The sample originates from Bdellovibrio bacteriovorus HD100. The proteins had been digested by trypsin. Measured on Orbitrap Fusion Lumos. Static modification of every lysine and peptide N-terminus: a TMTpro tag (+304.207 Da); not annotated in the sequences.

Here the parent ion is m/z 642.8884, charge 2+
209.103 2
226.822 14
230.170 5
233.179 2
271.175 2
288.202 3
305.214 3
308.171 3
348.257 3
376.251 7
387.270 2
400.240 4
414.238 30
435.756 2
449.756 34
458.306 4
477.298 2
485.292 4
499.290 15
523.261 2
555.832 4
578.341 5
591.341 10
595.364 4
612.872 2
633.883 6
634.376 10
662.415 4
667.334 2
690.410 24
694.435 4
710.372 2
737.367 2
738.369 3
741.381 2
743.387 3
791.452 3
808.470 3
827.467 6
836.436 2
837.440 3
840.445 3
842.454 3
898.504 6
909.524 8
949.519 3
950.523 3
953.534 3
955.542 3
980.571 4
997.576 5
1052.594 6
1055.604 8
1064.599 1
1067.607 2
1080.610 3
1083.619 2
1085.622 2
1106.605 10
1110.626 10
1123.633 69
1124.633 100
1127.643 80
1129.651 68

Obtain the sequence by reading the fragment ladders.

Given a precursor m/z of 642.8884 and a charge of 2+, the neutral mass equals 1283.762 Da.

y ladder from the C-terminus, baseline water + proton = 19.018:
y2 288.202: +269.184 = maybe L/I + R; order not shown
y3 387.270: +99.068 = V
y4 458.306: +71.036 = A
y5 595.364: +137.058 = H
y6 694.435: +99.071 = V
y7 808.470: +114.035 = N
y8 909.524: +101.054 = T
Difference between MH+ and the last y ion: 375.25 = A with the terminal +304.21

b series from the N-terminal end, starting value H+ (1.007):
b1 376.251: +375.244 = A with the terminal +304.21
b2 477.298: +101.047 = T
b3 591.341: +114.043 = N
b4 690.410: +99.069 = V
b5 827.467: +137.057 = H
b6 898.504: +71.037 = A
b7 997.576: +99.072 = V
Between the last b ion and the whole peptide (MH+ - H2O): 269.18 = maybe L/I + R; order not shown

That gives ATNVHAV[gap 269.184]; these steps do not settle the rest.

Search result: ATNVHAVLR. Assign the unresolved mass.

Gap 269.184 -> LR (269.185)
Whole peptide: calculated 1283.763 Da, measured 1283.762.

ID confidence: very strong, 99%
Peak identities: {"288.202": "y2", "387.270": "y3", "458.306": "y4", "595.364": "y5", "694.435": "y6", "808.470": "y7", "909.524": "y8", "376.251": "b1", "477.298": "b2", "591.341": "b3", "690.410": "b4", "827.467": "b5", "414.238": "b5^2", "898.504": "b6", "449.756": "b6^2", "997.576": "b7", "499.290": "b7^2", "555.832": "b8^2", "271.175": "y2-NH3", "578.341": "y5-NH3", "791.452": "y7-NH3", "348.257": "a1", "662.415": "a4", "633.883": "precursor-H2O^2", "634.376": "precursor-NH3^2", "308.171": "int(VHA)", "305.214": "tag ion"}